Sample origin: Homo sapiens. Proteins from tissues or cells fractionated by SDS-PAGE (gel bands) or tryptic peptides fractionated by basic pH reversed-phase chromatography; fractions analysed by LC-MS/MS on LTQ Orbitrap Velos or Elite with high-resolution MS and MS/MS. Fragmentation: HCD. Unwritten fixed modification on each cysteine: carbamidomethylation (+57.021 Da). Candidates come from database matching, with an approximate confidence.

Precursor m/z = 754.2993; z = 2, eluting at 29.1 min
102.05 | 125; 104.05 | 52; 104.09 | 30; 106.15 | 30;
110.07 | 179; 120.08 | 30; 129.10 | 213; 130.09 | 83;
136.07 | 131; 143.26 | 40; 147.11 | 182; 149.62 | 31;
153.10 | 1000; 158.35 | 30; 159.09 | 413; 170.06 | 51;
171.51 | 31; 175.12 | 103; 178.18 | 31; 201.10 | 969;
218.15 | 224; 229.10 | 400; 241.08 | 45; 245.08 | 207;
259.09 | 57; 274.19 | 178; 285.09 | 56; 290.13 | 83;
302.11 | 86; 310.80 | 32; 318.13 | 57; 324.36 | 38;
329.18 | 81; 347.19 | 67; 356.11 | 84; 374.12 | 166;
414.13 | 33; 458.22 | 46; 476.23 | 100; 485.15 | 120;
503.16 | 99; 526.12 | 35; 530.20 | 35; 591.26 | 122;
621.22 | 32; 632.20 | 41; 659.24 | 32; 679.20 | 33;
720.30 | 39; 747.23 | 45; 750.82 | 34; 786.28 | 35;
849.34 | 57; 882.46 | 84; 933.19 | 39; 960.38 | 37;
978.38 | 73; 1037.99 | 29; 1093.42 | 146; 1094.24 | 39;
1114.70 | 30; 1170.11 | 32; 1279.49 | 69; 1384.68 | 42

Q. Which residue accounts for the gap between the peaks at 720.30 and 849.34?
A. Measured gap 129.04 versus residue mass 129.04: a match to glutamate (E).

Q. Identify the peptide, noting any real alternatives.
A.
1) PMWDEEEDEEAK | 99%

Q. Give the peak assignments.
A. 102.05 [immonium E]; 104.05 [immonium M]; 129.10 [y1-H2O+]; 130.09 [y1-NH3+]; 147.11 [y1+]; 159.09 [immonium W]; 201.10 [a2+]; 218.15 [y2+]; 229.10 [b2+]; 241.08 [int. EE-H2O]; 245.08 [int. DE]; 259.09 [int. EE]; 290.13 [int. MW-CO]; 302.11 [int. WD]; 318.13 [int. MW]; 329.18 [y3-H2O+]; 347.19 [y3+]; 356.11 [int. DEE-H2O]; 374.12 [int. DEE]; 458.22 [y4-H2O+]; 476.23 [y4+]; 503.16 [int. DEEE]; 530.20 [b4+]; 591.26 [y5+]; 659.24 [b5+]; 720.30 [y6+]; 849.34 [y7+]; 960.38 [y8-H2O+]; 978.38 [y8+]; 1093.42 [y9+]; 1279.49 [y10+]

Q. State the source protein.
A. Filamin-A (FLNA, P21333), residues 153 to 164.

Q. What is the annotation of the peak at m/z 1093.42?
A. It is y9+ at m/z 1093.42: the last 9 residues (DEEEDEEAK), charge 1+.

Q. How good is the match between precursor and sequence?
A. theoretical_mz=754.2983; error=+1.3 ppm.

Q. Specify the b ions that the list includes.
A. b2, b4 and b5.